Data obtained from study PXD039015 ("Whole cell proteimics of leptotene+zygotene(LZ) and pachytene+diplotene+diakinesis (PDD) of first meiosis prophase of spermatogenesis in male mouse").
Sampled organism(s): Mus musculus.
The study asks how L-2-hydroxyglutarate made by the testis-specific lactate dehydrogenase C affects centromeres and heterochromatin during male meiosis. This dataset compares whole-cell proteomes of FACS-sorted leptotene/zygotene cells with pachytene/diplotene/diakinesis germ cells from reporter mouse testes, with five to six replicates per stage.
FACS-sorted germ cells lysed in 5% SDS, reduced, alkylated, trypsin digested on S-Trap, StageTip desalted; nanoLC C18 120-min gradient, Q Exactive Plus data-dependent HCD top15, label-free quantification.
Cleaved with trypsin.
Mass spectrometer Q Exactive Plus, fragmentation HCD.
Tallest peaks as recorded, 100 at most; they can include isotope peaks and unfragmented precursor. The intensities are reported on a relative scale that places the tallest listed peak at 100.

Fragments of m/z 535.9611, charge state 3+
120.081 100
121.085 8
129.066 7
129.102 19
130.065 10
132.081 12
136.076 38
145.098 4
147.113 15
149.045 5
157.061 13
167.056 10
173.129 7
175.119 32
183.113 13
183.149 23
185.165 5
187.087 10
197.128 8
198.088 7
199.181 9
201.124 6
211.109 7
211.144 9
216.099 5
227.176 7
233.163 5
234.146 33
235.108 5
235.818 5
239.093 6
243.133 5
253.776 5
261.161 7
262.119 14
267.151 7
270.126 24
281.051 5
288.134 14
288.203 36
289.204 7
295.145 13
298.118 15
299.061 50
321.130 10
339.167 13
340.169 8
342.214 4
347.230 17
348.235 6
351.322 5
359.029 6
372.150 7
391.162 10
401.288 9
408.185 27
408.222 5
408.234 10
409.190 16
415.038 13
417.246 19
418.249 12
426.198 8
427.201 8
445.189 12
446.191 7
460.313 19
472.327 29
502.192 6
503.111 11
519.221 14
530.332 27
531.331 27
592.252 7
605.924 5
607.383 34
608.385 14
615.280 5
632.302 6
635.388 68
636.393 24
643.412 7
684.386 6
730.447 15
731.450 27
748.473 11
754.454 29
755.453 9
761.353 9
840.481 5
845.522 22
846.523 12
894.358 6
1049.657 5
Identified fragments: 120.08 imm. F; 121.09 imm. F 13C; 136.08 imm. Y; 175.12 y_1; 262.12 b_2; 288.20 y_2; 289.20 y_2 13C; 372.15 NEQ internal; 391.16 b_3; 401.29 y_3; 472.33 y_4; 502.19 b_4-17; 519.22 b_4; 615.28 b_5-17; 632.30 b_5; 635.39 y_5; 636.39 y_5 13C; 731.45 y_6-17; 748.47 y_6; 761.35 b_6; 845.52 y_7; 846.52 y_7 13C
Peptide: FNEQIEPIYALLR (0.99)
Molecular formula: C75H116N18O21
Likely also present: EWFFLISK, 2+, precursor 535.29. Ions: 147.11 y_1; 234.15 y_2; 347.23 y_3; 460.31 y_4; 607.38 y_5; 754.45 y_6